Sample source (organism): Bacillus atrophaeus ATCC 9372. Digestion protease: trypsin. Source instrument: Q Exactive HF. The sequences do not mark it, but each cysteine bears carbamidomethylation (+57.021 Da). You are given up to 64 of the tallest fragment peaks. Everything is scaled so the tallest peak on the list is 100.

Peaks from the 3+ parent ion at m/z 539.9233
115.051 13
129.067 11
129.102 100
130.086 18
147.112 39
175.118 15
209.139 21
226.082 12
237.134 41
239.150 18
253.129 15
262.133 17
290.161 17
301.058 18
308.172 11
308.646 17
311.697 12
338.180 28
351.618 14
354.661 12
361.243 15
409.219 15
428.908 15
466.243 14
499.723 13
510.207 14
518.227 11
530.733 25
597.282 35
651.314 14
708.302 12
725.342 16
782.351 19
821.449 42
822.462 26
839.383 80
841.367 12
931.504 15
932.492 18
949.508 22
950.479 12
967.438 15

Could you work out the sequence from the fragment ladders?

The neutral mass is 1616.748 Da for the 3+ precursor at m/z 539.9233.

y series, C-terminal end first, starting from the mass of water plus a proton (19.018):
y1 175.118: +156.100 = R
y2 338.180: +163.062 = Y
y3 466.243: +128.063 = Q
y4 597.282: +131.039 = M
y5 725.342: +128.060 = Q
y6 782.351: +57.009 = G
y7 839.383: +57.032 = G
y8 967.438: +128.055 = Q
MH+ exceeds the last y ion by 650.32, corresponding to residues left unassigned

b ions: N-terminus first, starting mass one proton (1.007):
b2 237.134: +236.127 = a mass that would fit H + V
b3 308.172: +71.038 = A
b4 409.219: +101.047 = T
b6 651.314: +242.095 = a mass that would fit N + Q

Together the steps give {236.127}AT{242.095}QGGQMQYR, with each open stretch written as its mass.

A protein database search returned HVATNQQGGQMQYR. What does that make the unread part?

Gap 236.127 -> HV (236.127)
Gap 242.095 -> NQ (242.102)
Peptide mass: 1616.748 Da (calculated).

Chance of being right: 0.99
Peak identities:
GG internal	115.051
y1	175.118
a2	209.139
b2	237.134
b5-H2O 2+	253.129
b5 2+	262.133
b3-H2O	290.161
b3	308.172
y2	338.180
y5-NH3 2+	354.661
b4	409.219
y3	466.243
y4	597.282
b6	651.314
y5-NH3	708.302
y5	725.342
y6	782.351
y7	839.383
y8	967.438